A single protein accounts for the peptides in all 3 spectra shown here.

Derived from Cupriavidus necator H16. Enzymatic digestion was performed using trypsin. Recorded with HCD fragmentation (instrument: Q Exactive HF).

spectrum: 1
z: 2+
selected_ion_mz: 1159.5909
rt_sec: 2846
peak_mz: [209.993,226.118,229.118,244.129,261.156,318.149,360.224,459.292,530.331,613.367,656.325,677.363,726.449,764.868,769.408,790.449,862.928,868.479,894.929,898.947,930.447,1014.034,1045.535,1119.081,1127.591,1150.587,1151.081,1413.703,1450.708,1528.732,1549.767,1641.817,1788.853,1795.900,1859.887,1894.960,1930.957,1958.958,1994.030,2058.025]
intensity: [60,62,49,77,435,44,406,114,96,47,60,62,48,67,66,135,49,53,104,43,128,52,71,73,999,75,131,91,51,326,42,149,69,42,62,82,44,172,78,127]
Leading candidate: VEGQELLVMREEDIM(+15.99)AVVNK (prob. 99%)
Fragment ions:
261.156 → y2+
360.224 → y3+
459.292 → y4+
530.331 → y5+
677.363 → y6+
790.449 → y7+
1450.708 → y12+
1549.767 → y13+
1045.535 → y18++
229.118 → b2+
656.325 → b6+
769.408 → b7+
868.479 → b8+
1413.703 → b12+
1528.732 → b13+
764.868 → b13++
1641.817 → b14+
1788.853 → b15+
894.929 → b15++
1859.887 → b16+
930.447 → b16++
1958.958 → b17+
2058.025 → b18+
244.129 → y2-NH3+
613.367 → y6-CH4SO+
726.449 → y7-CH4SO+
1795.900 → b16-CH4SO+
1894.960 → b17-CH4SO+
1994.030 → b18-CH4SO+
1930.957 → a17+
1127.591 → p-CH4SO++
1150.587 → p-H2O++
1151.081 → p-NH3++
318.149 → internal M(+15.99)AV

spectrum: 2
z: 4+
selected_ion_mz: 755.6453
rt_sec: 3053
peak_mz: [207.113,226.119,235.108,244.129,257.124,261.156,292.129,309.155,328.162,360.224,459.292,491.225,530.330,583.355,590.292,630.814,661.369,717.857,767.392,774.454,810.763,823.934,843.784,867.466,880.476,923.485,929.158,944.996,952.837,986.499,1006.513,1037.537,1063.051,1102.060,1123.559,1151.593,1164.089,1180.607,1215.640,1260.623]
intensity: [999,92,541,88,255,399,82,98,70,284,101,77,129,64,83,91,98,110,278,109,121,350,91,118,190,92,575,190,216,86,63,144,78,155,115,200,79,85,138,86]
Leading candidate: YAGQAVKVEGQELLVMREEDIMAVVNK (prob. 99%)
Fragment ions:
261.156 → y2+
360.224 → y3+
459.292 → y4+
530.330 → y5+
661.369 → y6+
774.454 → y7+
717.857 → y12++
767.392 → y13++
823.934 → y14++
880.476 → y15++
944.996 → y16++
1037.537 → y18++
1102.060 → y19++
1151.593 → y20++
1215.640 → y21++
810.763 → y21+++
843.784 → y22+++
867.466 → y23+++
929.158 → y25+++
952.837 → y26+++
235.108 → b2+
292.129 → b3+
491.225 → b5+
590.292 → b6+
1260.623 → b12+
630.814 → b12++
1123.559 → b20++
244.129 → y2-NH3+
986.499 → b10-NH3+
207.113 → a2+
257.124 → internal AGQ
328.162 → internal AGQA

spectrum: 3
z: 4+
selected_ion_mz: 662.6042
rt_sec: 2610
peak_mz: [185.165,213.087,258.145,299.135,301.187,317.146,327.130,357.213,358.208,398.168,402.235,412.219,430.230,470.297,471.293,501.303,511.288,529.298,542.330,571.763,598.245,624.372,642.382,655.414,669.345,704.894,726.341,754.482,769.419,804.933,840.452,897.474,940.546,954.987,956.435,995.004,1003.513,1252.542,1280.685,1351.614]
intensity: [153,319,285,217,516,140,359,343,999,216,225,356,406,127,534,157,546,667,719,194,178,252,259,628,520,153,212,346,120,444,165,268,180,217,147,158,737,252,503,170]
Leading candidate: TASGIVIPDNAAEKPDQGEVLAIGPGK (prob. 99%)
Fragment ions:
301.187 → y3+
358.208 → y4+
471.293 → y5+
542.330 → y6+
655.414 → y7+
754.482 → y8+
940.546 → y10+
1280.685 → y13+
704.894 → y14++
769.419 → y15++
804.933 → y16++
840.452 → y17++
897.474 → y18++
954.987 → y19++
1003.513 → y20++
669.345 → y20+++
317.146 → b4+
430.230 → b5+
529.298 → b6+
642.382 → b7+
995.004 → y20-NH3++
299.135 → b4-H2O+
412.219 → b5-H2O+
511.288 → b6-H2O+
624.372 → b7-H2O+
402.235 → a5+
501.303 → a6+
213.087 → internal PD
258.145 → internal EK
327.130 → internal PDN
357.213 → internal SGIV
398.168 → internal PDNA
598.245 → internal PDNAAE

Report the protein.
Co-chaperonin GroES (groES, Q0KDR8).

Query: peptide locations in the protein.
TASGIVIPDNAAEKPDQGEVLAIGPGK (21-47), YAGQAVKVEGQELLVMREEDIMAVVNK (70-96), VEGQELLVMREEDIMAVVNK (77-96).

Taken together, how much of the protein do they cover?
56% coverage, from 54 of 96 residues.